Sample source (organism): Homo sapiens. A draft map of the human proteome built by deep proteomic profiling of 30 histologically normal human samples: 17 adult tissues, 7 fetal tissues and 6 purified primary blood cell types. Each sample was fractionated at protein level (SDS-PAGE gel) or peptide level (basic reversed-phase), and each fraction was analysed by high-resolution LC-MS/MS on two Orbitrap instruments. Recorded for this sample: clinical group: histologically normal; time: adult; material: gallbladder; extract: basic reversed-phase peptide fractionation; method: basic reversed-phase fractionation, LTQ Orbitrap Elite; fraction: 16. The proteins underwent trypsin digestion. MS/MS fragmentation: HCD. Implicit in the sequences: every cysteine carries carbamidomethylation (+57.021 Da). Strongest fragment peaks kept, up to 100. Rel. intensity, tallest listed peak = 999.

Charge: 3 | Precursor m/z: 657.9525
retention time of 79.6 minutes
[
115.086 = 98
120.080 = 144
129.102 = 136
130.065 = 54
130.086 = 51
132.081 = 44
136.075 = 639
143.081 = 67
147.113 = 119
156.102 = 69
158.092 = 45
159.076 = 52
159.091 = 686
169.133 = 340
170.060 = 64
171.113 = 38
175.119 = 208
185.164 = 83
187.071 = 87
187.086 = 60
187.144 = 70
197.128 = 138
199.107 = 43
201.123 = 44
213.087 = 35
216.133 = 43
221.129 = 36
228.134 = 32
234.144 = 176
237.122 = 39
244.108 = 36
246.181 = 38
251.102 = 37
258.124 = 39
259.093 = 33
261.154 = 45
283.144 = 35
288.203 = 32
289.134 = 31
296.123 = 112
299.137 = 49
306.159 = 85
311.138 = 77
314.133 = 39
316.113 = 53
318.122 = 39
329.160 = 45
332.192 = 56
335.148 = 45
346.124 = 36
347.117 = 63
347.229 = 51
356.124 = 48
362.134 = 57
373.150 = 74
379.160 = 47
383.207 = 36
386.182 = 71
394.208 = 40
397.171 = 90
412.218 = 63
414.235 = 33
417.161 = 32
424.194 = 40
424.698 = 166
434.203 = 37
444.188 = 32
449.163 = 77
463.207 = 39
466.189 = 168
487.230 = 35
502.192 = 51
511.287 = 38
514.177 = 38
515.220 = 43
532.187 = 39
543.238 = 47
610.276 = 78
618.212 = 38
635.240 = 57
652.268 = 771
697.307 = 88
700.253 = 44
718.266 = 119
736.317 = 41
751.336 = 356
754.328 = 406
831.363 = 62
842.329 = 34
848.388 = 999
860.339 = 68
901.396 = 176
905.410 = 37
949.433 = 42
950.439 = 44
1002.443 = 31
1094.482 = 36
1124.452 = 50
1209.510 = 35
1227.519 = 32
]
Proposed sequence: AAWGEETDYTPVWCMR (very high, 99%)
Modifications: only the fixed ones | Calculated monoisotopic mass: 1970.8291 Da | Matched intensity: 64% | Organism: Homo sapiens | Stretches of unproven order: E6-T7
Assigned peaks: a2 (115.09), imm. Y (136.08), b2 (143.08), y1-NH3 (158.09), int. GE-CO (159.08), imm. W (159.09), int. PV-CO (169.13), int. TP-CO (171.11), y1 (175.12), int. GE (187.07), int. PV (197.13), int. TP (199.11), int. WG (244.11), int. AW (258.12), int. EE (259.09), y2-NH3 (289.13), y2 (306.16), int. GEE (316.11), y4-NH3(2+) (318.12), b3 (329.16), int. ETD (346.12), int. WC (347.12), int. WGE (373.15), int. PVW (383.21), b4 (386.18), int. GEET (417.16), y6(2+) (424.70), int. AWGE (444.19), y3-NH3 (449.16), y3 (466.19), a5 (487.23), int. WGEE (502.19), b5 (515.22), int. PVWC (543.24), y4-NH3 (635.24), y4 (652.27), y5 (751.34), y6-NH3 (831.36), b8-H2O (842.33), y6 (848.39), b8 (860.34), y7 (949.43), y7 13C (950.44), y8-H2O (1094.48), b10 (1124.45), y9-H2O (1209.51), y9 (1227.52)